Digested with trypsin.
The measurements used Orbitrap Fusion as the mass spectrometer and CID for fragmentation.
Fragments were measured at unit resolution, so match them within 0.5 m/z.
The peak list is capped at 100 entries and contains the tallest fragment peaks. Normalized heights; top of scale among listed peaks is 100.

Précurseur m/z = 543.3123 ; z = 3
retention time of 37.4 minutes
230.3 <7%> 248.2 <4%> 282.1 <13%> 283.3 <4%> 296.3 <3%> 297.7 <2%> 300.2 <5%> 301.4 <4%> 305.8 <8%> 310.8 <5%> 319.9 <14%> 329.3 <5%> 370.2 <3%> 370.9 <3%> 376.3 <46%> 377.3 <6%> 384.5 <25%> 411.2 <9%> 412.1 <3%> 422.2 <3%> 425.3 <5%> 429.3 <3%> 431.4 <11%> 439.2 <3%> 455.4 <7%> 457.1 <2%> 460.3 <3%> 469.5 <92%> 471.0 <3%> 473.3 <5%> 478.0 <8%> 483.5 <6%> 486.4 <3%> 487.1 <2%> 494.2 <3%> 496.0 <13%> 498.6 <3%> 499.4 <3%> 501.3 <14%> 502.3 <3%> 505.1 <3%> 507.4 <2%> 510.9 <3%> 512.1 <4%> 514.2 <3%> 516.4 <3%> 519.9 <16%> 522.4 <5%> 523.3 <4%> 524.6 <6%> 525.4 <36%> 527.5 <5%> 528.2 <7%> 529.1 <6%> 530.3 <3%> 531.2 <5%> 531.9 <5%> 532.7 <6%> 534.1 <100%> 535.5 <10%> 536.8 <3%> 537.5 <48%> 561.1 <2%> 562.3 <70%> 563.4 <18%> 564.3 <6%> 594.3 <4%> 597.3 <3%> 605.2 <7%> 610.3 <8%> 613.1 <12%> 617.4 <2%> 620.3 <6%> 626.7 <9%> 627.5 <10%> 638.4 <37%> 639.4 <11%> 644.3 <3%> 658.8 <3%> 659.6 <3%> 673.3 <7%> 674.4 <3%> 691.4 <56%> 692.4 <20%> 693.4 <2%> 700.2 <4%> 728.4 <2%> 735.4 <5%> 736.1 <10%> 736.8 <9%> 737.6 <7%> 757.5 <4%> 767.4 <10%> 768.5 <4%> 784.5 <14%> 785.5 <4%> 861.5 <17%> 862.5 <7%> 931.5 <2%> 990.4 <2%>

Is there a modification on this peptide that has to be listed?
Yes, it carries a TMT 6/10/11-plex tag on the N-terminus, acetylation on K6 and a TMT 6/10/11-plex tag on K9.

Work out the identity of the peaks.
y1 +K[TMT6plex] (376.3) | y2 +W (562.3) | y3 +E (691.4) | y4 +K[Acetyl] (861.5) | y4^2 (431.4) | y5^2 +E (496.0) | b1 +[TMT6plex]-V (329.3) | b3 +AT (501.3) | b4 +H (638.4) | b4^2 (319.9) | b5 +E (767.4) | b5^2 (384.5) | b6^2 +K[Acetyl] (469.5) | b7^2 +E (534.1) | b8^2 +W (626.7) | a3 (473.3) | parent-H2O^3 (537.5) | y1+i (377.3) | b3+i (502.3) | y2+i (563.4) | b4+i (639.4) | y3+i (692.4) | b5+i (768.5) | y4+i (862.5)

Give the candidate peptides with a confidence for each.
[TMT6plex]-VATHEK[Acetyl]EWK[TMT6plex] [99%]

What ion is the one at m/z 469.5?
For m/z 469.5, the assignment is b6^2: the first 6 residues (VATHEK), charge 2+.

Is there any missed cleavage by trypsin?
No site was missed.